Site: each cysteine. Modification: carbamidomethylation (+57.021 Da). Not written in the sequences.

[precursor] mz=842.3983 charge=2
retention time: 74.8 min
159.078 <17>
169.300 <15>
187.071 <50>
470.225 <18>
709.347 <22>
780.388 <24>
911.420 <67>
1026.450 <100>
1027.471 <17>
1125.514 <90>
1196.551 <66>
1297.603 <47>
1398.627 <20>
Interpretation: DAVTTAVDMANAAFMR 0.99
PTMs: none; Molecular formula: C70H114N20O24S2; Share of listed intensity explained: 91%; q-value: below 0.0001; Species: Brucella abortus; Observed mass: 1682.782 Da; Residues the ladder does not order: D1-A2, V3-T4, N11-R16
Assignments:
159.078 <17> [a2]
169.300 <15> [n/a]
187.071 <50> [b2]
470.225 <18> [b5-H2O]
709.347 <22> [y6]
780.388 <24> [y7]
911.420 <67> [y8]
1026.450 <100> [y9]
1027.471 <17> [n/a]
1125.514 <90> [y10]
1196.551 <66> [y11]
1297.603 <47> [y12]
1398.627 <20> [n/a]

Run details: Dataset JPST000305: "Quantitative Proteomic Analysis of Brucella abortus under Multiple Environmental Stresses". Species: Brucella abortus. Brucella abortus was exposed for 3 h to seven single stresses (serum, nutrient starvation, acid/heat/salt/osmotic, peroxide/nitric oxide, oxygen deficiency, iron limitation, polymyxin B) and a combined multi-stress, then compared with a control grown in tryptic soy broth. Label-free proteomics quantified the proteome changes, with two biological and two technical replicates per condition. Conditions of this sample: strain: 104-M; material: cells. Protease for the digest: trypsin. Measured on Q Exactive.